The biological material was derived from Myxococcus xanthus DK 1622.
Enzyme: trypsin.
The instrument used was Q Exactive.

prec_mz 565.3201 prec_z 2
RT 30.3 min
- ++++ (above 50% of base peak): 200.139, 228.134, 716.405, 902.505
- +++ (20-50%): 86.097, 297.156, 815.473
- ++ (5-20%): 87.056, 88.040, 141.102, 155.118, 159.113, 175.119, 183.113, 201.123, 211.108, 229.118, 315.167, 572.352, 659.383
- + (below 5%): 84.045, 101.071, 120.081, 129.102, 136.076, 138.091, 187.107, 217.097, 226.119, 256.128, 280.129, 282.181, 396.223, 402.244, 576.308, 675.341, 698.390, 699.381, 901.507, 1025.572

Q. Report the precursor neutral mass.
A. Multiplying (m/z − 1.00728) by 2 gives a neutral mass of 1128.626 Da.

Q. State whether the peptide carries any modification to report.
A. Modifications to report: none.

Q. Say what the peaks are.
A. 175.119 y1 +R, 402.244 y3 +QV, 572.352 y5 +GL, 659.383 y6 +S, 716.405 y7 +G, 815.473 y8 +V, 902.505 y9 +S, 228.134 b2 +NL, 315.167 b3 +S, 698.390 y7-H2O, 699.381 y7-NH3, 211.108 b2-NH3, 297.156 b3-H2O, 396.223 b4-H2O, 87.056 a1, 200.139 a2, 159.113 SV-CO internal, 183.113 LS-H2O internal, 187.107 SV internal, 201.123 LS internal, 84.045 Q-NH3 immonium, 86.097 L/I immonium, 101.071 Q immonium

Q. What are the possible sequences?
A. NLSVGSGLQVR (99%)

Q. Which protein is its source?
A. Outer membrane protein beta-barrel domain-containing protein (MXAN_7407, Q1CVR0), residues 93 to 103.

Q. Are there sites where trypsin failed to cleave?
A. The peptide contains none.